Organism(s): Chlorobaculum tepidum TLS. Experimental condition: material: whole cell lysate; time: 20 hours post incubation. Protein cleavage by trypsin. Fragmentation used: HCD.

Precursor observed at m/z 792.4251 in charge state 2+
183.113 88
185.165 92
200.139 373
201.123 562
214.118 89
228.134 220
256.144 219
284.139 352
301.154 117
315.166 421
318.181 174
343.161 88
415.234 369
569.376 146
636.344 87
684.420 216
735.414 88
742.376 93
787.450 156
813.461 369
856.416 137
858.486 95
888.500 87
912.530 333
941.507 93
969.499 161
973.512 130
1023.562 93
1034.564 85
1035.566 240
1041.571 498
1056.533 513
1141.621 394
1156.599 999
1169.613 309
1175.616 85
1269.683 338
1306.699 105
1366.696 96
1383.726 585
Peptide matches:
* TVNLDEVERLPWL (99%)
Mods: none; Formula: C72H114N18O22; Theoretical neutral mass: 1582.8355 Da; Precursor error: +0.1 ppm; Explained intensity: 79%; Protein's organism: Chlorobaculum tepidum; Residues whose order the peaks leave open: T1-V2, W12-L13
Fragment ions: 318.181: y2 +WL, 415.234: y3 +P, 684.420: y5 +RL, 813.461: y6 +E, 912.530: y7 +V, 1041.571: y8 +E, 1156.599: y9 +D, 1269.683: y10 +L, 1383.726: y11 +N, 201.123: b2 +TV, 315.166: b3 +N, 1056.533: b9, 1169.613: b10 +L, 1023.562: y8-18, 1366.696: y11-17, 183.113: b2-18, 1141.621: a10, 200.139: internal NL-28, 214.118: internal VN, 228.134: internal NL, 256.144: internal PW-28, 284.139: internal PW, 343.161: internal NLD